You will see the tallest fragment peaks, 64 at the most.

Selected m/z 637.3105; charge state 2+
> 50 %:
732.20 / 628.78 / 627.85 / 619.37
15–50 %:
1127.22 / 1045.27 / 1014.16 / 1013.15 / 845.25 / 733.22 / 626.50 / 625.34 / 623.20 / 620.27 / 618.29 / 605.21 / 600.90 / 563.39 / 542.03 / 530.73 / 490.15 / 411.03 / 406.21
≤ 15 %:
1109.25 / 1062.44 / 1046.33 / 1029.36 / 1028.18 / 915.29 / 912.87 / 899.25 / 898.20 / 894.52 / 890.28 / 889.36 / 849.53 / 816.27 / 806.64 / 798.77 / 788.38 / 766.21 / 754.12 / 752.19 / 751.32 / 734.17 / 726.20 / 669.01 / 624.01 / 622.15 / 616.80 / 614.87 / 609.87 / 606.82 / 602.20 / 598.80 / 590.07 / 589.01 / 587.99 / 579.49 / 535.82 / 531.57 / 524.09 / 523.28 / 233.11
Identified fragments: 751.32 y6, 1013.15 y8 +DM(ox), 523.28 b4, 233.11 a2, 627.85 parent-18^2
Assignment: FLDM(ox)YLNDVK
Chance of being right: 99%
Modifications: oxidation on M4; Calculated mass: 1272.6060 Da; Matched intensity: 15%; Bonds covered: 2 of 9; Source protein: (+)-neomenthol dehydrogenase (KP509_24G009700, A0A8T2RV42); Protein's organism: Ceratopteris richardii; Precursor neutral mass: 1272.606 Da

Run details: The sample under study is from Ceratopteris richardii. The sample: run type: fraction series; material: frond extract; extract: native extract, size exclusion chromatography. The protease here was trypsin. These spectra were measured on Orbitrap Fusion. The fragment scans are low resolution (about ±0.5 m/z).